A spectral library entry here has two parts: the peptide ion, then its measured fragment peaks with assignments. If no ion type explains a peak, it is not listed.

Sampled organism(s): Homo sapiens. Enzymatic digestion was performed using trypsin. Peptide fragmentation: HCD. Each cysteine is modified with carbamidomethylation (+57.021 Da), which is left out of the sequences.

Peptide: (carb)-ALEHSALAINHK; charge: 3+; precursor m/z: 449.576
[110.071,100] (Imm-H)
[582.334,98] (y5)
[157.133,67] (int(AL-CO))
[495.775,63] (y9++)
[129.102,56] (y1-H2O)
[398.213,55] (y3)
[511.297,54] (y4)
[616.839,51] (y11++)
[115.050,49] (b1)
[551.292,45] (y10-H2O++)
[853.486,44] (y8)
[652.303,41] (b6)
[634.291,32] (b6-H2O)
[284.171,31] (y2)
[291.672,31] (y5++)
[147.112,31] (y1)
[560.298,30] (y10++)
[102.055,29] (Imm-E)
[486.772,27] (y9-H2O++)
[267.108,26] (int(EH))
[695.416,23] (y6)
[185.128,23] (int(AL))
[765.389,22] (b7)
[252.108,21] (int(NH))
[130.086,19] (y1-NH3)
[381.185,18] (y3-NH3)
[581.263,18] (b5)
[249.099,17] (int(EH-H2O))
[380.192,16] (int(LEH))
[266.159,15] (y2-H2O)
[256.152,15] (y4++)
Confidence: 99%

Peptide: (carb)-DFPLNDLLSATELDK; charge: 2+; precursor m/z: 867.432
[714.880,100] (y13++)
[120.081,89] (Imm-F)
[763.381,63] (y7)
[1218.618,50] (y11)
[440.213,48] (int(PLND))
[876.465,43] (y8)
[788.415,38] (y14++)
[183.149,38] (int(PL-CO))
[211.144,30] (int(PL))
[325.186,27] (int(PLN))
[1104.578,25] (y10)
[989.547,24] (y9)
[306.107,23] (b2)
[1428.755,22] (y13)
[403.159,22] (b3)
[706.371,22] (y13-NH3++)
[229.118,20] (int(DL))
[147.112,19] (y1)
[262.139,19] (y2)
[605.312,18] (y5)
[1331.703,17] (y12)
[676.350,16] (y6)
[553.297,16] (int(PLNDL))
[375.223,16] (y3)
[129.102,12] (y1-H2O)
[201.123,11] (int(LS))
[504.265,9] (y4)
[745.306,8] (b6)
[666.384,8] (int(PLNDLL))
[705.877,8] (y13-H2O++)
[343.159,8] (int(LND))
[130.086,8] (y1-NH3)
[858.396,7] (b7)
[779.900,7] (y14-NH3++)
[385.149,6] (b3-H2O)
[217.134,6] (int(FP-CO))
[456.245,5] (int(LNDL))
[245.130,5] (int(FP))
Confidence: 99%

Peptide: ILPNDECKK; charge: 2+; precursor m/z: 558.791
[890.402,100] (y7)
[445.704,94] (y7++)
[199.180,82] (a2)
[793.350,53] (y6)
[129.102,43] (y1-H2O)
[679.307,25] (y5)
[327.129,22] (int(PND))
[435.237,21] (y3)
[564.280,21] (y4)
[456.172,19] (int(PNDE))
[147.113,18] (y1)
[289.133,18] (int(CK))
[744.297,17] (int(PNDECK))
[227.175,17] (b2)
[437.191,15] (y7-NH3++)
[212.103,14] (int(PN))
[776.324,13] (y6-NH3)
[616.202,13] (int(PNDEC))
[130.086,13] (y1-NH3)
[275.208,11] (y2)
[502.246,8] (y8++)
[397.178,7] (y6++)
[436.699,6] (y7-H2O++)
[211.144,6] (int(LP))
[546.269,5] (y4-H2O)
[184.108,5] (int(PN-CO))
[519.149,5] (int(NDEC))
[872.392,5] (y7-H2O)
[1003.484,4] (y8)
[775.337,4] (y6-H2O)
[405.107,4] (int(DEC))
[359.120,4] (int(NDE))
Confidence: 99%

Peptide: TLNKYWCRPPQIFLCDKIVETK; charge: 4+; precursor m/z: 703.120
[248.159,100] (y2)
[722.855,47] (b11++)
[215.138,44] (b2)
[1046.992,41] (b16++)
[992.502,38] (y8)
[1105.584,25] (y9)
[243.144,24] (int(NK))
[1177.083,22] (y18++)
[226.117,21] (int(PQ))
[1168.584,20] (y18-NH3++)
[476.269,20] (y4)
[832.472,17] (y7)
[620.335,16] (b5)
[909.465,14] (b14++)
[589.353,13] (y5)
[228.132,10] (int(LN))
[359.190,10] (y3-H2O)
Confidence: 99%